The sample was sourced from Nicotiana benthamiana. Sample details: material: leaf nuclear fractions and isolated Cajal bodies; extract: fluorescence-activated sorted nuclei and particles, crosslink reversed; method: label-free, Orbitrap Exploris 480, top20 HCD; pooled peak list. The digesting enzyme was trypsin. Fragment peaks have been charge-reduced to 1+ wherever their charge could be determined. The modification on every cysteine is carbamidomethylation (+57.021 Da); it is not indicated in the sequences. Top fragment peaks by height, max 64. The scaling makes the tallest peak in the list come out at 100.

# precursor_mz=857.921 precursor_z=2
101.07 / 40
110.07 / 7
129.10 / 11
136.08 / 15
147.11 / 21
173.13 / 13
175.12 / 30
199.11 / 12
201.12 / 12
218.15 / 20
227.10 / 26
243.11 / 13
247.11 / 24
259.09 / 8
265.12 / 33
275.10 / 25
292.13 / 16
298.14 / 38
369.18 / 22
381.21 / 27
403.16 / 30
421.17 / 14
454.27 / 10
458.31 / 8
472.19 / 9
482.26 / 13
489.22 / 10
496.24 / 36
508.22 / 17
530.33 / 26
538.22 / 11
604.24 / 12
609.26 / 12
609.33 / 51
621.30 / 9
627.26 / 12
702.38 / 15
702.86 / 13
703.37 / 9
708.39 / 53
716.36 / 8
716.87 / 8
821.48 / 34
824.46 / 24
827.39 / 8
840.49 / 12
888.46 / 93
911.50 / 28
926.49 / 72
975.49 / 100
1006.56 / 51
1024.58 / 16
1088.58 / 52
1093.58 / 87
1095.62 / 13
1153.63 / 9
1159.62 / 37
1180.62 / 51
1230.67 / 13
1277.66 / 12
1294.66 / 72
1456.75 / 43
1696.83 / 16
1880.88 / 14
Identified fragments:
1093.58 → y10
1294.66 → y12
708.39 → y6
1006.56 → y9
609.33 → y5
1180.62 → y11
101.07 → imm Q
496.24 → y4
821.48 → y7
265.12 → a2
403.16 → b3-H2O
381.21 → y3
275.10 → b2-H2O
147.11 → y1
218.15 → y2
292.13 → internal YQ
136.08 → imm Y
421.17 → b3
702.86 → y13-H2O++
243.11 → internal QN
201.12 → y2-NH3
604.24 → b5-H2O
129.10 → y1-H2O
Peptide matches:
* EYQNSSGQIVLDYAK	90%
Monoisotopic mass: 1713.8210 Da
Residues the ladder does not order: E1-Q3, G7-Q8